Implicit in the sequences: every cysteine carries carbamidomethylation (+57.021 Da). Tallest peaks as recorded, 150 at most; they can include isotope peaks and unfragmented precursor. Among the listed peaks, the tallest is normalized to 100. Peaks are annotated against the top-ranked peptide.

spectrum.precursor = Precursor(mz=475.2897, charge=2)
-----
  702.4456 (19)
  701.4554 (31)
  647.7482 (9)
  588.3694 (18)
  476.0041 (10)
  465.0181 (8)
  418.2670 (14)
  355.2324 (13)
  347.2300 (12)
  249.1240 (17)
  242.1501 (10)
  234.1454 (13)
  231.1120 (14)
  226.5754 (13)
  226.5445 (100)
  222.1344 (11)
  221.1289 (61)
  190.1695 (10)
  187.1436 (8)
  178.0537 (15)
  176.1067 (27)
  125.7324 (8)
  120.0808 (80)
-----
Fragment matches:
ion	m/z
y2+ +SK	234.15
y3+ +I	347.23
y4+ +A	418.27
y6+ +GI	588.37
y7+ +L	701.46
b2+ +FT	249.12
b2-H2O+	231.11
a2+	221.13
internal GIA	242.15
internal LGIA	355.23
immonium F	120.08
a2+ 13C	222.13
Proposed peptide: FTLGIAISK
Conf.: 99%
Monoisotopic mass: 948.5644 Da
Cleavages seen: 5 of 8
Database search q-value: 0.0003

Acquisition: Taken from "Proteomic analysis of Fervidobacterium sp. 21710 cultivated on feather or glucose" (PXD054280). Recorded for this sample: organism: Fervidobacterium sp; strain: DSM 21710; genome: CP126500. Peptides were produced with trypsin as the protease. Source instrument: Orbitrap Exploris 480.